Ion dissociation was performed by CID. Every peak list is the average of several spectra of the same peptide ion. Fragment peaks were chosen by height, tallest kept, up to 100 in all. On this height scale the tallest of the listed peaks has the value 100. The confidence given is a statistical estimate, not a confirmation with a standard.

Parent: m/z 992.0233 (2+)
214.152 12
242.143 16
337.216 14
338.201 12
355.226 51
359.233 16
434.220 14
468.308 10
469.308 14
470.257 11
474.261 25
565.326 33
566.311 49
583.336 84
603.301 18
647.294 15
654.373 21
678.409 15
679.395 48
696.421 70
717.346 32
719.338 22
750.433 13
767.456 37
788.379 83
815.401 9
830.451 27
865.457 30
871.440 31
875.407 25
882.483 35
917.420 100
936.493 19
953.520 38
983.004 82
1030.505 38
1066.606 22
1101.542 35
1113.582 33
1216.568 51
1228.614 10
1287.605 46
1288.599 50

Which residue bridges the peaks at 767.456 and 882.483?
The gap equals 115.027 and corresponds to aspartate (D), which has a residue mass of 115.027.

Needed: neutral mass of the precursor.
1982.032 Da [(m/z − 1.00728) × 2].

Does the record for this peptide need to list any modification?
None.

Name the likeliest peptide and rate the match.
QILLDIADALEANEDAIR
Match probability: 99%
Not ruled out: none

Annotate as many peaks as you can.
- a2, 214.152
- b2, 242.143
- b3-H2O, 337.216
- b3-NH3, 338.201
- b3, 355.226
- y3, 359.233
- b4, 468.308
- y4, 474.261
- b5-H2O, 565.326
- b5-NH3, 566.311
- b5, 583.336
- y5, 603.301
- b6-H2O, 678.409
- b6-NH3, 679.395
- b6, 696.421
- y6, 717.346
- b7-NH3, 750.433
- b7, 767.456
- y7, 788.379
- b8-NH3, 865.457
- y16(2+), 871.440
- b8, 882.483
- y8, 917.420
- b9-NH3, 936.493
- b9, 953.520
- precursor-H2O(2+), 983.004
- y9, 1030.505
- b10, 1066.606
- y10, 1101.542
- y11, 1216.568
- y12, 1287.605
- y12 M+1, 1288.599

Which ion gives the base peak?
m/z 917.420 represents y8, namely the last 8 residues (EANEDAIR), charge 1+.

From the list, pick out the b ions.
b2, b3, b4, b5, b6, b7, b8, b9 and b10.

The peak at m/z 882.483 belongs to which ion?
Ion: b8. m/z: 882.483. Corresponds to the first 8 residues (QILLDIAD), charge 1+.

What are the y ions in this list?
y3, y4, y5, y6, y7, y8, y9, y10, y11, y12 and y16.